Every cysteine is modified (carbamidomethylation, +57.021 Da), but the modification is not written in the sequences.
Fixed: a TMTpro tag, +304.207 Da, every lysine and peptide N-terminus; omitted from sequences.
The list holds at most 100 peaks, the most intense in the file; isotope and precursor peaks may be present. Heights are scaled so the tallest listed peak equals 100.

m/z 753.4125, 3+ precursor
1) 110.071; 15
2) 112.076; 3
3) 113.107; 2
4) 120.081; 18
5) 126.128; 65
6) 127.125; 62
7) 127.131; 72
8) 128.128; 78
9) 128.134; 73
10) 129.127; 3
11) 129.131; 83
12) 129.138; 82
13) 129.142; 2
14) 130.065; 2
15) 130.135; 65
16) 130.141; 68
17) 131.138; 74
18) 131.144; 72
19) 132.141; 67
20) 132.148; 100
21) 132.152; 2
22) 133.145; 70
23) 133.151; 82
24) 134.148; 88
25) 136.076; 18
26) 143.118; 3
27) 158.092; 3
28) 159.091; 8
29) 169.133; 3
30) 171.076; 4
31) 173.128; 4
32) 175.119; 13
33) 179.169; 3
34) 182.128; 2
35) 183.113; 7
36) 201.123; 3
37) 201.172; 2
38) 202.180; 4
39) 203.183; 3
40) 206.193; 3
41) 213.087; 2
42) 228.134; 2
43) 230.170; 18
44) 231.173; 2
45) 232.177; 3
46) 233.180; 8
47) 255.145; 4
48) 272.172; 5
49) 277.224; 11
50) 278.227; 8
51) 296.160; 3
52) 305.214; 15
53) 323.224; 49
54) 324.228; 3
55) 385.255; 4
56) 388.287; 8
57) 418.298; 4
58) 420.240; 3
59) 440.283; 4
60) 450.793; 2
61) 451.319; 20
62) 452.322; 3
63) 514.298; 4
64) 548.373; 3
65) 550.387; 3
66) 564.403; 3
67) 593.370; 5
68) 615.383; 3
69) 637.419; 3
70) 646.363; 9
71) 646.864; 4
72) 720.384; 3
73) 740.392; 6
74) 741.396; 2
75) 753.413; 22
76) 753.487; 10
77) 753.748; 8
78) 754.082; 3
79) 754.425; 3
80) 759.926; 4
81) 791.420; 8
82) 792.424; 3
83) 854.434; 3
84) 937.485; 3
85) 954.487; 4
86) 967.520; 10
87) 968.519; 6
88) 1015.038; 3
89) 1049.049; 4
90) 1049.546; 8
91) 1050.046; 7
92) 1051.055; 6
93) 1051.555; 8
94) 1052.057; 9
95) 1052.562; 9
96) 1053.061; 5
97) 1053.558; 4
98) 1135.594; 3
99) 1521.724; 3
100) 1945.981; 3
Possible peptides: {"KYFEDINPEELPR": 0.99}
Molecular formula: C91[13C]14H162N20[15N]4O30
Matched intensity: 80%
Bond coverage: 9 of 12
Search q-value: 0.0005
Protein match: Lactosylceramide 4-alpha-galactosyltransferase (A4GALT, Q9NPC4)
Residues: 294-306
Protein's organism: Homo sapiens
Annotated peaks:
ion	m/z
reporter	132.15
reporter	134.15
reporter	129.13
reporter	133.15
reporter	129.14
reporter	128.13
reporter	131.14
reporter	128.13
reporter	131.14
reporter	127.13
reporter	133.15
reporter	130.14
reporter	132.14
reporter	130.14
reporter	126.13
reporter	127.13
precursor^3+	753.41
imm. F	120.08
imm. Y	136.08
intact tag	305.21
y1	175.12
y8	967.52
b5^2+	646.36
precursor^3+ M+1	753.75
y6	740.39
y8 M+1	968.52
y2	272.17
y2-NH3	255.15
b7^2+	759.93
b5^2+ M+1	646.86
y4	514.30
y3	385.26
y12	1521.72
precursor^3+ M+2	754.08
y7	854.43
reporter	129.13
y1-NH3	158.09
y6 M+1	741.40
reporter	129.14
reporter	132.15
b2^2+	450.79

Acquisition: The origin of the sample is Homo sapiens. The protein sample was treated with trypsin for digestion. Spectra from Orbitrap Exploris 480, fragmentation method HCD.